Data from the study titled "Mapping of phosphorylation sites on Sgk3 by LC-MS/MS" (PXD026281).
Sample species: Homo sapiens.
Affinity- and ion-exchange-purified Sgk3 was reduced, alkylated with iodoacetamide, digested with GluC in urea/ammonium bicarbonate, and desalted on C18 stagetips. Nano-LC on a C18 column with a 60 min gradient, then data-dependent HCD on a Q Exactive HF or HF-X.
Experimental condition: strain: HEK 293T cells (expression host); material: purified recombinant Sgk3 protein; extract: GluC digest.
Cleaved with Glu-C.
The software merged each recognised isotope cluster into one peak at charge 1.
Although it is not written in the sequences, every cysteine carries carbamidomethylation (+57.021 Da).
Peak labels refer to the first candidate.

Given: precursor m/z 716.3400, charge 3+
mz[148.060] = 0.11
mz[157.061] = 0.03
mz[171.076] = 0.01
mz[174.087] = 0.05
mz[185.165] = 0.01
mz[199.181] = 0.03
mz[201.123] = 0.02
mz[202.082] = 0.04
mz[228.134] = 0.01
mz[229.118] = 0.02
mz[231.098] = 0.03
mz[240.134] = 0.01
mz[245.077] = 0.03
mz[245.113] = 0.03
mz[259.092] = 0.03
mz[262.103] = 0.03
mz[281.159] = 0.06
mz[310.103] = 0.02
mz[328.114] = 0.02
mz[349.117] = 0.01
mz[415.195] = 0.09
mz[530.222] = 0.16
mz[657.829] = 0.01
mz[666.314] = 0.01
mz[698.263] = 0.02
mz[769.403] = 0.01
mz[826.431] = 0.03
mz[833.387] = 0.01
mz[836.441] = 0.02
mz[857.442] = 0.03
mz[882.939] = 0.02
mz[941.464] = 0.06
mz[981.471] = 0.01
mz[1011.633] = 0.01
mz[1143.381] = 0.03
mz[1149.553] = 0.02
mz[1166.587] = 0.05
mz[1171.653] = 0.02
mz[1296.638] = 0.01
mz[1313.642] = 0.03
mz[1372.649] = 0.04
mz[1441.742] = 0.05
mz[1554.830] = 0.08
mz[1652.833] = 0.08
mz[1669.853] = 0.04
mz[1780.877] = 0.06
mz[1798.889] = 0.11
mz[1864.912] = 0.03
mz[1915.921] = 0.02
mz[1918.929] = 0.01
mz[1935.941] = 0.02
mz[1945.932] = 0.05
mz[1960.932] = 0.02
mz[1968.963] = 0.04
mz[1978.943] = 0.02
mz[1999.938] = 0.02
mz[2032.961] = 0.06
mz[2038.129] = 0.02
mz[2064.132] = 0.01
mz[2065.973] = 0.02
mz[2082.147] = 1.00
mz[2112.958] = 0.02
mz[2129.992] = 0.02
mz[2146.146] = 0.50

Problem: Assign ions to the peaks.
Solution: 148.06 = y1; 174.09 = a2; 202.08 = b2; 245.08 = y2-NH3; 262.10 = y2; 349.12 = b3; 769.40 = y13-NH3++; 826.43 = y14-H2O++; 857.44 = b14++; 1149.55 = y10-NH3; 1166.59 = y10; 1313.64 = y11; 1441.74 = y12; 1554.83 = y13; 1652.83 = y14-NH3; 1669.85 = y14; 1780.88 = y15-H2O; 1798.89 = y15; 1945.93 = y16; 1968.96 = y17-CH4SO; 1999.94 = b17; 2032.96 = y17

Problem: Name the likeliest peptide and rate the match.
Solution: NSM(+15.99)EDIKFSTRKFLDGNE
Chance of being right: 99%

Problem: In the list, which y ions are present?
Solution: y1, y2, y10, y11, y12, y13, y14, y15, y16 and y17.

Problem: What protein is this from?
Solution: Chloride intracellular channel protein 4 (CLIC4, Q9Y696), residues 166 to 183.